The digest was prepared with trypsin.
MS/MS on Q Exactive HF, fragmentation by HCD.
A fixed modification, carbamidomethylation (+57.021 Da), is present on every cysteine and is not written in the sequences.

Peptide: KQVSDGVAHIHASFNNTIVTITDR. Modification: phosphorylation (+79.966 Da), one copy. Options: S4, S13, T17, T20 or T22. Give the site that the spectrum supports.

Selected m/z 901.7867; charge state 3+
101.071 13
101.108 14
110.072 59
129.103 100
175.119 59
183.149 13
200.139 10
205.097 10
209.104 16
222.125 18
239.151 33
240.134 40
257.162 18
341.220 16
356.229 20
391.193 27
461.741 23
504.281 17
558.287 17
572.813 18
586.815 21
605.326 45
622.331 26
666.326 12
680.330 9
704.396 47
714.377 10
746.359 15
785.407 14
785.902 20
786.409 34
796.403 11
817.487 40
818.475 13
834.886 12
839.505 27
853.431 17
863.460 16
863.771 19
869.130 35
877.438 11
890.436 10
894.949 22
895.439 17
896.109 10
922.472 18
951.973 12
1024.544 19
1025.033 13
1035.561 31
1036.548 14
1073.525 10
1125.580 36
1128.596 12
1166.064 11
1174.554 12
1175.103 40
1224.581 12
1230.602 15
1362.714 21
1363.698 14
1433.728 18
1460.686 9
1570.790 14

Assigned site T17: KQVSDGVAHIHASFNNT[Phospho]IVTITDR. T17, not T20, is consistent with y5 at 605.326, y6 at 704.396 and y7 at 817.487. Putting the modification on T17 matches b15++ at 796.403 and b16++ at 853.431; putting it on S13 does not. Modification at T17 explains y5 at 605.326, y6 at 704.396 and y7 at 817.487; modification at T22 does not.

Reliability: 0.90
Identified fragments: 175.119 -> y1; 391.193 -> y3; 504.281 -> y4; 605.326 -> y5; 704.396 -> y6; 817.487 -> y7; 1460.686 -> y12; 834.886 -> y14++; 1073.525 -> y19++; 1174.554 -> y21++; 257.162 -> b2; 356.229 -> b3; 558.287 -> b5; 714.377 -> b7; 785.407 -> b8; 922.472 -> b9; 461.741 -> b9++; 1035.561 -> b10; 586.815 -> b11++; 622.331 -> b12++; 796.403 -> b15++; 853.431 -> b16++; 1128.596 -> y10-H3PO4; 1362.714 -> y12-H3PO4; 1433.728 -> y13-H3PO4; 1570.790 -> y14-H3PO4; 785.902 -> y14-H3PO4++; 1024.544 -> y19-H3PO4++; 1125.580 -> y21-H3PO4++; 1175.103 -> y22-H3PO4++; 239.151 -> b2-H2O; 240.134 -> b2-NH3; 894.949 -> b17-H3PO4++; 101.108 -> a1; 869.130 -> p-H3PO4+++; 896.109 -> p-NH3+++; 209.104 -> int. AH; 101.071 -> Imm-Q; 110.072 -> Imm-H; 786.409 -> y14-H3PO4++ isotope